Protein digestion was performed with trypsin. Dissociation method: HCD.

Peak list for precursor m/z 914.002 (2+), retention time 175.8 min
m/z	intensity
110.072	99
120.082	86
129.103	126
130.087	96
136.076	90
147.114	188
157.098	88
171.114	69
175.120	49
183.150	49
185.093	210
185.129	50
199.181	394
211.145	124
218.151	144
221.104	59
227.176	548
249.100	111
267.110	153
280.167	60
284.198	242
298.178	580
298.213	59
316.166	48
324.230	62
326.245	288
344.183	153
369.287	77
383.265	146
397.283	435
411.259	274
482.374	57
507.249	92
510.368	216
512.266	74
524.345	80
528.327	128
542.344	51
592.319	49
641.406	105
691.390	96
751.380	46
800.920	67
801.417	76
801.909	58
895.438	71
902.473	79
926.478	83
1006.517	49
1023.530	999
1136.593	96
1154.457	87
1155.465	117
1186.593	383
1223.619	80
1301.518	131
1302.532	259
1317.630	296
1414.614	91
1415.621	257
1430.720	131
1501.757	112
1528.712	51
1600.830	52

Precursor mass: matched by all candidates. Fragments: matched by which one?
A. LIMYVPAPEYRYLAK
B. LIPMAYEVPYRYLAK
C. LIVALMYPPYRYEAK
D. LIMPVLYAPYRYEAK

LIVALMYPPYRYEAK, candidate C. How many b and y ions does each candidate match? 5 for A, 6 for B, 17 for C and 6 for D.

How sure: very strong
Interpreted peaks: 129.103 y1-H2O | 130.087 y1-NH3 | 136.076 immonium Y | 147.114 y1 | 171.114 VA internal | 185.129 AL internal | 199.181 a2 | 218.151 y2 | 227.176 b2 | 284.198 IVA internal | 326.245 b3 | 369.287 a4 | 397.283 b4 | 482.374 a5 | 510.368 b5 | 512.266 y8++ | 641.406 b6 | 751.380 y12++ | 800.920 y13++ | 801.417 y13++ isotope | 926.478 y7 | 1023.530 y8 | 1186.593 y9 | 1317.630 y10 | 1430.720 y11 | 1501.757 y12 | 1600.830 y13